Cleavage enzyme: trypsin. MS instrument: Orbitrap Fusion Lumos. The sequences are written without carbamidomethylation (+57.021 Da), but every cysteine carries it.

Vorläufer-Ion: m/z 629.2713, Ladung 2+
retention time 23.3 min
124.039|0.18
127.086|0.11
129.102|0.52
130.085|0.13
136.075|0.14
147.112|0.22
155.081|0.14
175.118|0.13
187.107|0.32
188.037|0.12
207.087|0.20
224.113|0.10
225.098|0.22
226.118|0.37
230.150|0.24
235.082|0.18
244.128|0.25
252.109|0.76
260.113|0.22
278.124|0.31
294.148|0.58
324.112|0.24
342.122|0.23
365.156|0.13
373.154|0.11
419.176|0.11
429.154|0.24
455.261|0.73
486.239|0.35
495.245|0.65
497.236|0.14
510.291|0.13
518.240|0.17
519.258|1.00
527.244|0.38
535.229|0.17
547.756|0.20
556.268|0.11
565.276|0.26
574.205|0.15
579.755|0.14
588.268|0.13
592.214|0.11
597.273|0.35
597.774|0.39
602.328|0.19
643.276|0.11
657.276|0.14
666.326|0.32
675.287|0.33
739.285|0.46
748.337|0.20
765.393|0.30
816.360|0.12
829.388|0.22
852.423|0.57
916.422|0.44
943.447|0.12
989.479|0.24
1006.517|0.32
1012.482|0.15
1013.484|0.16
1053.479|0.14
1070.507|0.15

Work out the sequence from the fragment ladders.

With m/z 629.2713 and charge 2+, the precursor has a neutral mass of 1256.528 Da.

y-ion series, C-terminus onward, starting at 19.018 (water plus a proton):
y1 147.112: +128.094 = K
y2 294.148: +147.036 = M(+15.99)
y4 519.258: +225.110 = a gap consistent with P + Q
y5 666.326: +147.068 = F
y6 829.388: +163.062 = Y
y7 916.422: +87.034 = S
y8 1053.479: +137.057 = H
Delta (MH+ - last y): 204.06 = a gap consistent with G + M(+15.99)

Reading the b ions from the N-terminus, with a proton (1.007) as the start:
b? 342.122: +341.115 = residues not identified by this step
b? 429.154: +87.032 = S
b? 592.214: +163.060 = Y
b? 739.285: +147.071 = F

Sequence with mass gaps: <gap 204.06>HSYF<gap 225.110>M[Oxidation]K.

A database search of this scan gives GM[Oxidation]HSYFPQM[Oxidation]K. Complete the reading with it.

Gap 204.06 -> GM[Oxidation] (204.057)
Gap 225.110 -> PQ (225.111)
Peptide mass: 1256.532 Da (calculated).

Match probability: 0.99
Explained peaks: {"y1": 147.11, "y2": 294.15, "y4": 519.26, "y5": 666.33, "y6": 829.39, "y7": 916.42, "y8": 1053.48, "y8++": 527.24, "b3": 342.12, "b4": 429.15, "b5": 592.21, "b6": 739.29, "y1-H2O": 129.10, "y1-NH3": 130.09, "y2-CH4SO": 230.15, "y4-CH4SO": 455.26, "y5-CH4SO": 602.33, "y6-CH4SO": 765.39, "y7-CH4SO": 852.42, "y8-CH4SO": 989.48, "y8-CH4SO++": 495.25, "y8-H2O++": 518.24, "b3-CH4SO": 278.12, "b3-H2O": 324.11, "b4-CH4SO": 365.16, "b5-H2O": 574.21, "b6-CH4SO": 675.29, "p-CH4SO++": 597.27, "internal-PQM[Oxidation]": 373.15, "internal-HSYF": 535.23, "immonium Y": 136.08, "p-CH4SO++ isotope": 597.77}